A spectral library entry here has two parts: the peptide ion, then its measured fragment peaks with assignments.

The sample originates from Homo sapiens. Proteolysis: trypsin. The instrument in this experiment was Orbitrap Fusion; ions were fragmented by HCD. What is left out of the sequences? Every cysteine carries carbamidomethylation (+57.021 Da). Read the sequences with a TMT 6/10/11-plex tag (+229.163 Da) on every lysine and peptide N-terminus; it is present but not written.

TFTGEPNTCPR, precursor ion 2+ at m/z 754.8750
110.071  63; 173.453  283; 173.463  362; 175.119  144 "y1"; 176.159  92; 212.102  65;
230.170  619 "tag ion"; 248.181  164; 255.145  338 "y2-NH3"; 272.171  211 "y2"; 287.191  67; 303.223  137 "a1";
313.150  112 "int PNT"; 331.218  305 "b1"; 341.091  131; 344.213  153; 359.102  119; 376.275  356;
399.257  354; 415.174  70 "y3-NH3"; 433.768  163; 450.291  94 "a2"; 477.321  157; 478.286  218 "b2";
489.358  88; 533.250  81 "y4"; 548.361  80; 579.332  150 "b3"; 603.403  107; 635.391  134;
636.355  75 "b4"; 700.456  394; 724.370  127; 727.320  92 "y6-NH3"; 732.859  348; 733.936  296;
734.439  371; 737.407  202 "a5"; 744.347  824 "y6"; 745.866  266 "p-H2O(2+)"; 746.853  150; 746.935  154;
747.435  182; 765.398  1000 "b5"; 797.508  835; 866.529  155; 904.443  70; 930.411  203 "y8";
976.493  140 "b7"; 1031.454  238 "y9"; 1077.540  116 "b8"; 1123.649  81; 1134.498  65; 1166.663  121;
1178.523  378 "y10"; 1209.573  76 "a9"; 1237.573  95 "b9"; 1279.574  308; 1308.582  67; 1336.593  101;
1350.609  446; 1351.607  665; 1352.609  751; 1354.615  779
Confidence: 99%

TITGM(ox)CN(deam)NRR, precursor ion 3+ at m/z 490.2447
110.071  53; 112.087  40 "immonium R-NH3"; 133.043  41 "immonium C(cam)"; 173.453  31; 173.462  52; 175.119  177 "y1";
214.622  45 "y3-NH3(2+)"; 223.135  787 "y3(2+)"; 230.170  91 "tag ion"; 236.125  34; 248.181  56; 257.646  104;
264.173  29; 280.648  121 "y4(2+)"; 289.161  38; 292.683  30; 331.218  45 "b1"; 360.665  23 "y5(2+)";
369.199  162; 400.276  50; 428.237  43 "y3-NH3"; 429.903  152; 434.558  35; 439.247  23;
440.561  98; 444.302  83 "b2"; 445.263  59 "y3"; 454.236  28; 454.905  23; 458.264  314;
460.762  24; 463.240  34; 463.573  35; 468.299  39; 468.578  46; 468.632  404;
468.912  1000 "p-CH4SO(3+)"; 481.773  37; 482.264  23; 485.236  30; 537.761  24; 543.262  60 "y4-NH3";
545.353  48 "b3"; 560.291  38 "y4"; 602.371  170 "b4"; 612.356  166; 623.383  38; 623.883  64;
624.301  106; 625.384  60; 656.303  27; 656.884  25; 657.310  29; 669.378  30;
685.408  86 "b5-CH4SO"; 703.295  69 "y5-NH3"; 778.440  23; 806.443  28; 822.421  52; 823.418  67;
845.440  24 "b6-CH4SO"; 863.451  41; 960.467  227 "b7-CH4SO"; 1024.464  56 "b7"
Confidence: 99%